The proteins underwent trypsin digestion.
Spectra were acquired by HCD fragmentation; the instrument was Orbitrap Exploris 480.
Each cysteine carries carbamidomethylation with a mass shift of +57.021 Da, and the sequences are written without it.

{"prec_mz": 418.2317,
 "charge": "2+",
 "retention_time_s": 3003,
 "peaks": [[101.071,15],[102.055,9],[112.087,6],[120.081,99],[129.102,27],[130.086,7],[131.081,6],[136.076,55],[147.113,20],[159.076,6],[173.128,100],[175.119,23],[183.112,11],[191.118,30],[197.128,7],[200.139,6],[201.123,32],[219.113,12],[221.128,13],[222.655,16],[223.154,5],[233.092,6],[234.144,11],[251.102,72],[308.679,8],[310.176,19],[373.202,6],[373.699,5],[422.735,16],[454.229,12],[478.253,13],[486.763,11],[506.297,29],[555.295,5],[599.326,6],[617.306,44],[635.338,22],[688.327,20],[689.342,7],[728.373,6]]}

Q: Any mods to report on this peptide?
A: None.

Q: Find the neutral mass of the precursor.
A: Neutral mass = 2 × (m/z − 1.00728) = 834.449 Da.

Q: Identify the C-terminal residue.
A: Lysine (K).

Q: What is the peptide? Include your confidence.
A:
- SLEPVYK | 0.90

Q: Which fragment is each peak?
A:
173.128: a2
136.076: imm. Y
201.123: b2
506.297: y4
129.102: y1-H2O
635.338: y5
147.113: y1
310.176: y2
183.112: b2-H2O
102.055: imm. E
130.086: y1-NH3
689.342: b6

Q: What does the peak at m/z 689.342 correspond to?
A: The peak at m/z 689.342 is b6: the first 6 residues (SLEPVY), charge 1+.

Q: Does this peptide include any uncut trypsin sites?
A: Count: 0.

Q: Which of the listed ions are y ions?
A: y1, y2, y4 and y5.

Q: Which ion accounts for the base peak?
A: m/z 173.128 is identified as a2, representing the first 2 residues (SL), charge 1+, minus CO.